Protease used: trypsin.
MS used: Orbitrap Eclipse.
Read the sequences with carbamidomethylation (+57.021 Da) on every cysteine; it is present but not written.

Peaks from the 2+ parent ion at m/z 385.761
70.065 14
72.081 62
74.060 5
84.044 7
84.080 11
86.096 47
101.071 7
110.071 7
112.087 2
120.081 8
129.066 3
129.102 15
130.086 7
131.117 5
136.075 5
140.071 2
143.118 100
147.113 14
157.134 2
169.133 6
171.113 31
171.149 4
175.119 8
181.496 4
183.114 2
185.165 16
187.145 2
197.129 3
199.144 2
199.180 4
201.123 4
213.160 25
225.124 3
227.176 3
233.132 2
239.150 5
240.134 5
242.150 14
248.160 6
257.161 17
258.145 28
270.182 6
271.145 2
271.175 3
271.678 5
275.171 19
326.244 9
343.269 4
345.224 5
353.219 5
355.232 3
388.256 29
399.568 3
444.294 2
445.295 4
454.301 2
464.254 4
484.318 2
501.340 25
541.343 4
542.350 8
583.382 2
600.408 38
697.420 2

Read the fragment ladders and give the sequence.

The precursor ion (m/z 385.761, charge 2+) has a neutral mass of 769.507 Da.

From the C-terminus, the y series, with water plus one proton (19.018) as its origin:
y1 147.113: +128.095 = K
y2 275.171: +128.058 = Q
y3 388.256: +113.085 = L/I
y4 501.340: +113.084 = L/I
y5 600.408: +99.068 = V
MH+ minus the last y ion: 170.11 = a gap that could be A + V, or G + L/I

b ions, from the N-terminus, starting at a proton (1.007):
b2 171.113: +170.106 = a gap that could be A + V, or G + L/I
b3 270.182: +99.069 = V

That gives [170.106 Da]VLLQK; these steps do not settle the rest. Mass does not tell L from I, so L stands for either.

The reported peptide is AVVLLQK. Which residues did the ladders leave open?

The gap of 170.106 is AV, calculated 170.106.
Peptide mass: 769.506 Da (calculated).

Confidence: almost certain, 99%
Annotation:
immonium V	72.08
immonium Q-NH3	84.04
immonium K-NH3	84.08
immonium L/I	86.10
immonium Q	101.07
y1-H2O+	129.10
y1-NH3+	130.09
a2+	143.12
y1+	147.11
b2+	171.11
internal-VV-CO	171.15
internal-VL-CO	185.17
internal-VV	199.14
internal-LL-CO	199.18
internal-VL	213.16
internal-LL	227.18
internal-LQ	242.15
y2-H2O+	257.16
y2-NH3+	258.15
b3+	270.18
y2+	275.17
internal-VLL	326.24
internal-LLQ	355.23
y3+	388.26
internal-VLLQ	454.30
y4+	501.34
y5-NH3+	583.38
y5+	600.41